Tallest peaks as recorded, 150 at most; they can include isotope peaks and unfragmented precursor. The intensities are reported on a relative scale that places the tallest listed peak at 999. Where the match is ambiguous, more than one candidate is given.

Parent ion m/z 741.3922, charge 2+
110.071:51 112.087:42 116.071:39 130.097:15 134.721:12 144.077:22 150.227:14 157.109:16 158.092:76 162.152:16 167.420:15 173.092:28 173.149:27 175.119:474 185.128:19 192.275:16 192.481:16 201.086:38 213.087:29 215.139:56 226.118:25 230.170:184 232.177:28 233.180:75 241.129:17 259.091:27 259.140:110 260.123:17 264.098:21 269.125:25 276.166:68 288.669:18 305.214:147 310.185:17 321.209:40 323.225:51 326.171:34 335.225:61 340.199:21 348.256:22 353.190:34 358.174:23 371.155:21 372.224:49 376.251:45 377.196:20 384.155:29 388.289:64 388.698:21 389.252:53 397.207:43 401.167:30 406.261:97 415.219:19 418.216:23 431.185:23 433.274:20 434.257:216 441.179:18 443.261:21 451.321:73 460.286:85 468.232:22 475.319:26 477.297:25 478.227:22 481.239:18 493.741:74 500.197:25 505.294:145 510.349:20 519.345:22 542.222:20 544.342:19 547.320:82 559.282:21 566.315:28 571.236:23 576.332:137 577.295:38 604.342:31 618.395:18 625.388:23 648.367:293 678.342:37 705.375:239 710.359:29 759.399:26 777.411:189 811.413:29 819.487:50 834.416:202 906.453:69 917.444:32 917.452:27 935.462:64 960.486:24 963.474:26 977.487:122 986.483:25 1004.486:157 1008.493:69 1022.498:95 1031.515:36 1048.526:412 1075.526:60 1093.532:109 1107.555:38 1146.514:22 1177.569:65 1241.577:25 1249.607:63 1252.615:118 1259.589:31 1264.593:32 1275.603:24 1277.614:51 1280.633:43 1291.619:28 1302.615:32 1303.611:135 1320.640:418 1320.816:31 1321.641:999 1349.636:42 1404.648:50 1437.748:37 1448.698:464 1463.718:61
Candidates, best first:
1) (+304.21)-EAAEETSALTR, probability 0.99
Modified residues: a TMTpro tag on the N-terminus; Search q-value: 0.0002; Source protein: F-box only protein 4 (Fbxo4, Q8CHQ0); Taxon: Mus musculus; Precursor neutral mass: 1480.770 Da
Peaks accounted for:
112.087 → immonium R-NH3
157.109 → y1-H2O
158.092 → y1-NH3
173.092 → AE-CO internal
175.119 → y1
185.128 → AL internal
201.086 → AE internal
215.139 → LT internal
259.091 → EE internal
259.140 → y2-NH3
260.123 → TSA internal
276.166 → y2
305.214 → whole tag
372.224 → y3-NH3
389.252 → y3
401.167 → AAEE internal
406.261 → a1
434.257 → b1
443.261 → y4-NH3
460.286 → y4
477.297 → a2
505.294 → b2
547.320 → y5
576.332 → b3
648.367 → y6
705.375 → b4
759.399 → y7-H2O
777.411 → y7
834.416 → b5
906.453 → y8
917.452 → b6-H2O
935.462 → b6
977.487 → y9
1004.486 → b7-H2O
1022.498 → b7
1048.526 → y10
1075.526 → b8-H2O
1093.532 → b8

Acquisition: The sample under study is from Mus musculus. Sample conditions: strain: C57BL/6J; genotype: wild type; mixed in run: ages 6, 15, 24 and 30 months. Proteins were digested with trypsin. The instrument was Orbitrap Fusion Lumos.